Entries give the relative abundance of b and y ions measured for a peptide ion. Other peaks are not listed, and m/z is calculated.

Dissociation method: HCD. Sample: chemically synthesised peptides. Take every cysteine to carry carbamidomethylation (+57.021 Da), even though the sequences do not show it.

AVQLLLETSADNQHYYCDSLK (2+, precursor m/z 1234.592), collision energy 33
147.113:0.07(y1+) 171.113:0.19(b2+)
260.197:0.06(y2+) 299.171:1.00(b3+)
347.229:0.06(y3+) 412.255:0.52(b4+)
525.340:0.33(b5+) 622.286:0.06(y5+)
785.350:0.20(y6+) 948.413:0.24(y7+)
972.426:0.06(y16++) 1085.472:0.27(y8+)
1442.600:0.13(y11+) 1513.638:0.12(y12+)
1600.670:0.16(y13+) 1701.717:0.14(y14+)
1830.760:0.08(y15+) 1943.844:0.07(y16+)

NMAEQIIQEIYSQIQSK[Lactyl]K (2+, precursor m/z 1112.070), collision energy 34
147.113:0.17(y1+) 246.091:1.00(b2+)
317.128:0.74(b3+) 347.229:0.30(y2+)
434.261:0.65(y3+) 446.170:0.51(b4+)
562.320:0.43(y4+) 574.229:0.46(b5+)
675.404:0.54(y5+) 687.313:0.42(b6+)
800.397:0.14(b7+) 803.462:0.23(y6+)
890.494:0.74(y7+) 928.456:0.06(b8+)
1053.557:0.80(y8+) 1057.498:0.11(b9+)
1166.642:0.44(y9+) 1295.684:0.48(y10+)
1423.743:0.52(y11+) 1536.827:0.60(y12+)
1649.911:0.17(y13+)

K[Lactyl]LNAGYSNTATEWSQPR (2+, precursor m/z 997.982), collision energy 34
175.119:0.47(y1+) 272.172:0.48(y2+)
314.207:0.40(b2+) 400.230:0.14(y3+)
428.250:0.54(b3+) 487.262:0.36(y4+)
499.287:0.29(b4+) 673.342:0.46(y5+)
802.384:0.19(y6+) 903.432:0.45(y7+)
974.469:0.43(y8+) 1075.517:0.43(y9+)
1189.560:0.34(y10+) 1276.592:1.00(y11+)
1439.655:0.30(y12+) 1496.676:0.95(y13+)
1567.714:0.45(y14+) 1681.756:0.53(y15+)

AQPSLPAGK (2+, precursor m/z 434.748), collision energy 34
147.113:0.05(y1+) 200.103:0.25(b2+)
204.134:0.16(y2+) 275.171:0.08(y3+)
335.200:0.15(y7++) 372.224:1.00(y4+)
485.308:0.13(y5+) 572.340:0.15(y6+)
665.362:0.01(b7+) 669.393:0.45(y7+)

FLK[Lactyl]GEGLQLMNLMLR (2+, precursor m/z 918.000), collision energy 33
175.119:0.44(y1+) 261.160:0.18(b2+)
288.203:0.10(y2+) 419.243:0.14(y3+)
461.276:0.22(b3+) 518.297:0.06(b4+)
532.328:0.05(y4+) 646.370:0.19(y5+)
777.411:0.23(y6+) 890.495:0.34(y7+)
1018.554:0.49(y8+) 1131.638:0.23(y9+)
1188.659:0.57(y10+) 1317.702:0.23(y11+)
1374.723:1.00(y12+) 1574.839:0.23(y13+)

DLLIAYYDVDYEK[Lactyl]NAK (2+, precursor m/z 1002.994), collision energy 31
147.113:0.13(y1+) 218.150:0.02(y2+)
229.118:1.00(b2+) 332.193:0.18(y3+)
342.202:0.88(b3+) 455.286:0.31(b4+)
526.324:0.24(b5+) 532.309:0.17(y4+)
661.352:0.08(y5+) 689.387:0.04(b6+)
740.336:0.05(y11++) 824.415:0.23(y6+)
852.450:0.06(b7+) 939.442:0.15(y7+)
1038.510:0.16(y8+) 1153.537:0.25(y9+)
1316.600:0.39(y10+) 1479.664:0.27(y11+)
1550.701:0.27(y12+) 1663.785:0.07(y13+)

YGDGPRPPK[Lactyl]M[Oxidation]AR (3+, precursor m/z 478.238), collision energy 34
175.119:0.29(y1+) 221.092:0.17(b2+)
246.156:0.06(y2+) 336.119:0.04(b3+)
394.210:0.08(y6++) 520.787:0.17(y8++)
549.298:1.00(y9++) 593.308:0.15(y4+)
606.811:0.29(y10++) 635.322:0.74(y11++)
690.360:0.06(y5+) 787.413:0.17(y6+)